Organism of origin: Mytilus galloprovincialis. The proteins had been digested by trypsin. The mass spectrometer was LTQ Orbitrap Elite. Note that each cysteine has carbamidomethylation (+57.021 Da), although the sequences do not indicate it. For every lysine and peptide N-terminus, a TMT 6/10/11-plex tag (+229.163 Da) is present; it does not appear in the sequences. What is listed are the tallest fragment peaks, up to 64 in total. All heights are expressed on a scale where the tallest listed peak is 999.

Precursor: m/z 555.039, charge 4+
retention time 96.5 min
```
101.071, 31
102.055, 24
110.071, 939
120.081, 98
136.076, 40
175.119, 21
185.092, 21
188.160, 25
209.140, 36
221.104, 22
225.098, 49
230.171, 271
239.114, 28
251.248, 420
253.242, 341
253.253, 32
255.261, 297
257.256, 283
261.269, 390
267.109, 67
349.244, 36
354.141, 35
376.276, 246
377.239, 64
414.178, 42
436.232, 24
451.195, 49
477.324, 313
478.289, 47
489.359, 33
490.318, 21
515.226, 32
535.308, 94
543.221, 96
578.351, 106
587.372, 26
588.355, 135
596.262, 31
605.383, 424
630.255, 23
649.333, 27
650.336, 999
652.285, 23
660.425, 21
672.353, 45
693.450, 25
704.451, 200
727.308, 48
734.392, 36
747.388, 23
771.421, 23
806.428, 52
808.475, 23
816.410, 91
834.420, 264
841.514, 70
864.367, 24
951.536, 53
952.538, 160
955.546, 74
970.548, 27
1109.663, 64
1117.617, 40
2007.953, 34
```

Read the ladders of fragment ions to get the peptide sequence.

Precursor m/z 555.039 at 4+ works out to 2216.127 Da neutral mass.

With water plus a proton (19.018) as the starting point, the y ladder from the C-terminus reads:
y1 376.276: +357.258 = K(+229.16)
y2 477.324: +101.048 = T
y3 605.383: +128.059 = Q
y4 704.451: +99.068 = V
y5 841.514: +137.063 = H
y6 970.548: +129.034 = E
y7 1117.617: +147.069 = F
Whole peptide (MH+) minus the last y ion: 1099.52 = an unresolved gap

b ions: N-terminus first, starting mass one proton (1.007):
b1 377.239: +376.232 = F with the terminal +229.16
b2 478.289: +101.050 = T
b3 535.308: +57.019 = G
b4 650.336: +115.028 = D
b5 747.388: +97.052 = P
b6 834.420: +87.032 = S

b 834.420 plus y 1117.617 differs from the neutral mass plus two protons by 266.10 = possibly E + H (order not shown)

What the steps support is FTGDPS[266.10 Da]FEHVQTK; they leave the rest open.

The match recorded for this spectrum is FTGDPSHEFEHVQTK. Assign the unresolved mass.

HE weighs 266.102, for the gap of 266.10.
The whole peptide comes to 2216.127 Da, against 2216.127 measured.

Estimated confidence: confident
Interpreted peaks: 376.276 (y1); 477.324 (y2); 605.383 (y3); 704.451 (y4); 841.514 (y5); 970.548 (y6); 1117.617 (y7); 377.239 (b1); 478.289 (b2); 535.308 (b3); 650.336 (b4); 747.388 (b5); 834.420 (b6); 587.372 (y3-H2O); 588.355 (y3-NH3); 952.538 (y6-H2O); 816.410 (b6-H2O); 349.244 (a1); 806.428 (a6); 185.092 (internal PS); 225.098 (internal SH); 239.114 (internal HE-CO); 267.109 (internal HE); 354.141 (internal SHE); 414.178 (internal HEF); 451.195 (internal PSHE); 543.221 (internal HEFE); 727.308 (internal PSHEFE); 101.071 (Imm-Q); 102.055 (Imm-E); 110.071 (Imm-H); 120.081 (Imm-F); 230.171 (cleaved tag)